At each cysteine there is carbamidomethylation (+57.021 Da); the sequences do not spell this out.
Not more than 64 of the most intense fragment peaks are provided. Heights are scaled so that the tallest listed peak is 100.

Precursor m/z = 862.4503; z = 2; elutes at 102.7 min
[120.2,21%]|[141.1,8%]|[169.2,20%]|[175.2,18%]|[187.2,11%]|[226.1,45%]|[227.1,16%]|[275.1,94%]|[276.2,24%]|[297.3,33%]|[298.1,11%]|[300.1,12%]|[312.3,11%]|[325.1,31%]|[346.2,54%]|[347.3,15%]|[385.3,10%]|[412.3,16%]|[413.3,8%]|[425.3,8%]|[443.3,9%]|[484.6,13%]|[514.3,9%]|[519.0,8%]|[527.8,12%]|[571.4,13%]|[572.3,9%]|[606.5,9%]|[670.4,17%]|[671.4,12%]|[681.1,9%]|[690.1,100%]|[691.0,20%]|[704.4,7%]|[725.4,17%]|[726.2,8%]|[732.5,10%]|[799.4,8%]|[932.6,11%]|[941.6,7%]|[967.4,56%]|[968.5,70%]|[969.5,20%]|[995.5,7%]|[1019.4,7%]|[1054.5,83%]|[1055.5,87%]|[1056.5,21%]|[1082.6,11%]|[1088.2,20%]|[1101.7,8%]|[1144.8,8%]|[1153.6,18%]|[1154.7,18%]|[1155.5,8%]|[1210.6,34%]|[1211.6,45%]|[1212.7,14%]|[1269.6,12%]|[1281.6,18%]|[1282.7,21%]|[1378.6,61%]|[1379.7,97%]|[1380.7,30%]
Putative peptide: (+27.99)-VFAPAGVSPTVMNLHR
Confidence in the match: 90%
Mods: formylation on the N-terminus | Formula: C77H122N22O21S | Calculated monoisotopic mass: 1722.8876 Da | Precursor mass error: -0.9 ppm | Share of listed intensity explained: 41% | Cleavages seen: 9 of 15 | Order not shown by the fragments: P9-H15
Labelled peaks: 690.1 [y13(2+)], 275.1 [b2], 1054.5 [y9], 1378.6 [y13], 967.4 [y8], 346.2 [b3], 1210.6 [y11], 120.2 [immonium F], 175.2 [y1], 1153.6 [y10], 1281.6 [y12], 670.4 [y5 or b7], 725.4 [y14(2+)], 571.4 [b6], 527.8 [y9(2+)], 514.3 [b5], 443.3 [b4], 799.4 [y15(2+)]

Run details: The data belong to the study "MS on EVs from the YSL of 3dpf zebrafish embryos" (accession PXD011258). Taxonomy: Danio rerio. Sample details: material: extracellular vesicles. The sample was digested using trypsin. Instrument: LTQ Orbitrap (fragmentation by HCD). Low-resolution MS/MS; allow 0.5 m/z on fragment masses.